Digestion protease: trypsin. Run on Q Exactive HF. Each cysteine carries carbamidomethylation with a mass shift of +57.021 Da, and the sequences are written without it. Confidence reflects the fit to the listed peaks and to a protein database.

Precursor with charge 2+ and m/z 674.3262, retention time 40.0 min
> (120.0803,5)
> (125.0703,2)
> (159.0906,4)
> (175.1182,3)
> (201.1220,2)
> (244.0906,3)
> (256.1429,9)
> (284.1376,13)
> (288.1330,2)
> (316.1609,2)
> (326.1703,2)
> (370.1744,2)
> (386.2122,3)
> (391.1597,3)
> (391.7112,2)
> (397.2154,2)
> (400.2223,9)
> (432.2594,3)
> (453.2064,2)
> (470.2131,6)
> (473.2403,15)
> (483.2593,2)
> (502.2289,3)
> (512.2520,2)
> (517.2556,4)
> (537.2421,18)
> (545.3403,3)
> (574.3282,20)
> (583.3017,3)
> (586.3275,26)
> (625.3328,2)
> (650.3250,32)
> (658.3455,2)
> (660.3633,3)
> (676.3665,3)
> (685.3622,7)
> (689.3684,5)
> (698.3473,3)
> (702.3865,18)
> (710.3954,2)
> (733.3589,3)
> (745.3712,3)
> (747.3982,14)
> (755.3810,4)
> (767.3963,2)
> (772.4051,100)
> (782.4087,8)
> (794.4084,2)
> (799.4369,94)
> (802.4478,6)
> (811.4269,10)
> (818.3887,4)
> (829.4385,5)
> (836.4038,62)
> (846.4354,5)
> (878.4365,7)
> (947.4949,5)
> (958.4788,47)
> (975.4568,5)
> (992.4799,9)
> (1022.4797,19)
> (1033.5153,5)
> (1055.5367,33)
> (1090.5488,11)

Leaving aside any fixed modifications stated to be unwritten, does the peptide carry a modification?
Yes, the peptide carries oxidation on M9.

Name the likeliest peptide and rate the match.
IDPWWLSQM(+15.99)R (confidence 99%)

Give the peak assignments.
159.0906 -> imm(W) | 175.1182 -> y1 | 201.1220 -> a2 | 326.1703 -> b3 | 386.2122 -> y3-CH4SO | 470.2131 -> internal-PWW | 512.2520 -> b4 | 537.2421 -> y4 | 583.3017 -> internal-PWWL | 586.3275 -> y5-CH4SO | 650.3250 -> y5 | 772.4051 -> y6-CH4SO | 818.3887 -> y6-H2O | 836.4038 -> y6 | 958.4788 -> y7-CH4SO | 1022.4797 -> y7 | 1055.5367 -> y8-CH4SO

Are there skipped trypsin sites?
No, none.

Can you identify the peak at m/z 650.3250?
m/z 650.3250: y5, the last 5 residues (LSQMR), charge 1+.